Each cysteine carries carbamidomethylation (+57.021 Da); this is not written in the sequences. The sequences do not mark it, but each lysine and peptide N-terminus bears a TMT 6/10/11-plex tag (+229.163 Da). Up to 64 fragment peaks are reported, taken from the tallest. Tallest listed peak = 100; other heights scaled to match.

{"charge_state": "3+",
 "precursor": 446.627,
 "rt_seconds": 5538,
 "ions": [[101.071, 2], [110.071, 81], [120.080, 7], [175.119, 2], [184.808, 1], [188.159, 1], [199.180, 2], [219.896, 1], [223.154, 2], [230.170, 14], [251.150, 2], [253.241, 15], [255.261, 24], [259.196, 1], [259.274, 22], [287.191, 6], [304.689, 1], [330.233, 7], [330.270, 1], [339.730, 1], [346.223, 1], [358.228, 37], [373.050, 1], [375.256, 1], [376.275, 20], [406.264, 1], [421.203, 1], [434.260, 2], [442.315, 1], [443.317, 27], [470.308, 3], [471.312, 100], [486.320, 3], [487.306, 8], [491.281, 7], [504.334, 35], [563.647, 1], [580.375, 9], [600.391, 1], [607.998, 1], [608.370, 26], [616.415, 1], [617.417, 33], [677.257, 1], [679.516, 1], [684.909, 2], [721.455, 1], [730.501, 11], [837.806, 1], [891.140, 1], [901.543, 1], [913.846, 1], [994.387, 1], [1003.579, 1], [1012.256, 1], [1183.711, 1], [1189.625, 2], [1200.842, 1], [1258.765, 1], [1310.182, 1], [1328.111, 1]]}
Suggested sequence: GAIHLLQK - very high
Formula: C56[13C]8H110N14[15N]2O14
Theoretical neutral mass: 1336.8597 Da
Measured neutral mass: 1336.859 Da
Residues the ladder does not order: none
Fragment annotation: 376.275: y1 | 504.334: y2 | 617.417: y3 | 730.501: y4 | 287.191: b1 | 358.228: b2 | 471.312: b3 | 608.370: b4 | 304.689: b4 2+ | 721.455: b5 | 486.320: y2-H2O | 487.306: y2-NH3 | 600.391: y3-NH3 | 259.196: a1 | 330.233: a2 | 443.317: a3 | 580.375: a4 | 223.154: internal IH-CO | 251.150: internal IH | 101.071: Imm-Q | 110.071: Imm-H | 230.170: intact tag

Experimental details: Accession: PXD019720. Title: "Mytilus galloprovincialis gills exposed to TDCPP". Organism of origin: Mytilus galloprovincialis. Conditions of this sample: run type: fraction series; material: gills; mixed conditions: control, solvent control (acetone) and TDCPP 10 µg/L at 7 and 28 days; extract: high pH reversed-phase peptide fraction; fraction: fraction 8. The digesting enzyme was trypsin. Spectra were acquired on LTQ Orbitrap Elite.